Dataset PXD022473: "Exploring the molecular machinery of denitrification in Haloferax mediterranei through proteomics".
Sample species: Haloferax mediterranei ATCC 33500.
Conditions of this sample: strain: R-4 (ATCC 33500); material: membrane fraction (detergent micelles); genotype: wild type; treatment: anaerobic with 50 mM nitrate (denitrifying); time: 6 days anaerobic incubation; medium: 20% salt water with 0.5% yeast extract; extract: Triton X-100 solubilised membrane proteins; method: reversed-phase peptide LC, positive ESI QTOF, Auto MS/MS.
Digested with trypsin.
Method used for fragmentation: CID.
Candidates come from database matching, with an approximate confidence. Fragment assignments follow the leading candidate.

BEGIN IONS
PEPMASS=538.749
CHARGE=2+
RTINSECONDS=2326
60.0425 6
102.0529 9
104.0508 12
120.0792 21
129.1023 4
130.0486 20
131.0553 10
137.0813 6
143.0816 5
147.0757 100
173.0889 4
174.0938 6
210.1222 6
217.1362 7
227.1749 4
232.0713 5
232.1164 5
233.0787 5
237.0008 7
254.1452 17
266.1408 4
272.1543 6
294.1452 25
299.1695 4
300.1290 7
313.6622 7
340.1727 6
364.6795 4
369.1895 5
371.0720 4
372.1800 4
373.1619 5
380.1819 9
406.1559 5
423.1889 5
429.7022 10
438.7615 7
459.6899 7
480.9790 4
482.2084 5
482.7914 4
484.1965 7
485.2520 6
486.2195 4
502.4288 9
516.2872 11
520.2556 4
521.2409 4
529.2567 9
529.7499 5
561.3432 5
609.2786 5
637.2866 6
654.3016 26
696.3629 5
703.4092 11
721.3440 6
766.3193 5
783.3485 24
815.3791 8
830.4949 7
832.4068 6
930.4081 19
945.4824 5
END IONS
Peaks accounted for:
m/z 147.0757: y1 +Q
m/z 294.1452: y2 +F
m/z 423.1889: y3 +E
m/z 721.3440: y6 +QGI
m/z 429.7022: y7++ +H
m/z 484.1965: b4
m/z 654.3016: b6 +GI
m/z 783.3485: b7 +E
m/z 930.4081: b8 +F
m/z 130.0486: y1-NH3
m/z 406.1559: y3-NH3
m/z 486.2195: y8-H2O++
m/z 637.2866: b6-NH3
m/z 766.3193: b7-NH3
m/z 529.7499: precursor-H2O++
m/z 299.1695: internal-QGI
m/z 104.0508: imm(M)
m/z 120.0792: imm(F)
Proposed peptide: SMHQGIEFQ - good
PTMs: none; Elemental formula: C46H69N13O15S; Share of listed intensity explained: 51%; Cleavages seen: 6 of 8; Protein match: PHA granule-associated protein PhaP (phaP, I3R9Z2); Protein positions: 25-33; Protein's organism: Haloferax mediterranei; Order not fixed by the main ion series: S1-M2, G5-I6